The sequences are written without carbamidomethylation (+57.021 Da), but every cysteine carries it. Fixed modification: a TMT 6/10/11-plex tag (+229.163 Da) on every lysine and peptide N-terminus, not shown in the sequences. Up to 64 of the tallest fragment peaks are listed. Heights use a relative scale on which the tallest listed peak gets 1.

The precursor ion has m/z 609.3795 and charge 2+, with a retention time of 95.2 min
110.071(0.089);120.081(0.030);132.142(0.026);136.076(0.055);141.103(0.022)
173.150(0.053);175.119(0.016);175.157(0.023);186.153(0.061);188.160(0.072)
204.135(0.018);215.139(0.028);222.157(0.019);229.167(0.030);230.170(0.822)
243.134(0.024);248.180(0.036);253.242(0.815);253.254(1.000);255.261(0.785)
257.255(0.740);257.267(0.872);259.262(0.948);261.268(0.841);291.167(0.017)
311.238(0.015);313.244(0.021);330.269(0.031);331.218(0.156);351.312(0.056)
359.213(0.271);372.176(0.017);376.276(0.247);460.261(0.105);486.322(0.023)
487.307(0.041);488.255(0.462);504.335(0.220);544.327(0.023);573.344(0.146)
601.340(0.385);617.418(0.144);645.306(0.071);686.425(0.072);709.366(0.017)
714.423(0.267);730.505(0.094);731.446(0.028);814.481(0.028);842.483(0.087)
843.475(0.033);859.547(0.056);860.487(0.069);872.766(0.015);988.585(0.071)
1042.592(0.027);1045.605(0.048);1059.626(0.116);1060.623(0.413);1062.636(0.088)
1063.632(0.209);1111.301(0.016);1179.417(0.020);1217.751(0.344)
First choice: EEIAAVK
Match probability: 0.75
Other possibilities: n/a
Observed mass: 1216.744 Da
Ion assignments:
110.071(0.089) = n/a;120.081(0.030) = n/a;132.142(0.026) = n/a;136.076(0.055) = n/a;141.103(0.022) = n/a
173.150(0.053) = n/a;175.119(0.016) = n/a;175.157(0.023) = n/a;186.153(0.061) = n/a;188.160(0.072) = n/a
204.135(0.018) = n/a;215.139(0.028) = n/a;222.157(0.019) = n/a;229.167(0.030) = n/a;230.170(0.822) = whole tag
243.134(0.024) = n/a;248.180(0.036) = n/a;253.242(0.815) = n/a;253.254(1.000) = n/a;255.261(0.785) = n/a
257.255(0.740) = n/a;257.267(0.872) = n/a;259.262(0.948) = n/a;261.268(0.841) = n/a;291.167(0.017) = n/a
311.238(0.015) = n/a;313.244(0.021) = n/a;330.269(0.031) = n/a;331.218(0.156) = a1;351.312(0.056) = n/a
359.213(0.271) = b1;372.176(0.017) = n/a;376.276(0.247) = y1;460.261(0.105) = a2;486.322(0.023) = n/a
487.307(0.041) = n/a;488.255(0.462) = b2;504.335(0.220) = n/a;544.327(0.023) = n/a;573.344(0.146) = a3
601.340(0.385) = b3;617.418(0.144) = y4;645.306(0.071) = n/a;686.425(0.072) = n/a;709.366(0.017) = n/a
714.423(0.267) = n/a;730.505(0.094) = y5;731.446(0.028) = n/a;814.481(0.028) = n/a;842.483(0.087) = b6
843.475(0.033) = n/a;859.547(0.056) = y6;860.487(0.069) = n/a;872.766(0.015) = n/a;988.585(0.071) = n/a
1042.592(0.027) = n/a;1045.605(0.048) = n/a;1059.626(0.116) = n/a;1060.623(0.413) = n/a;1062.636(0.088) = n/a
1063.632(0.209) = n/a;1111.301(0.016) = n/a;1179.417(0.020) = n/a;1217.751(0.344) = p

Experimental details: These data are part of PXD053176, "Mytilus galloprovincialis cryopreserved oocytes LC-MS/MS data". Derived from Mytilus galloprovincialis. Sample conditions: material: oocytes; multiplexed conditions: seawater control, DMSO 1.5 M, ethylene glycol 1.5 M, each cryoprotectant with flash freezing or monitored slow freezing; fraction: 4. enzyme=trypsin. The peptides were measured on LTQ Orbitrap Elite.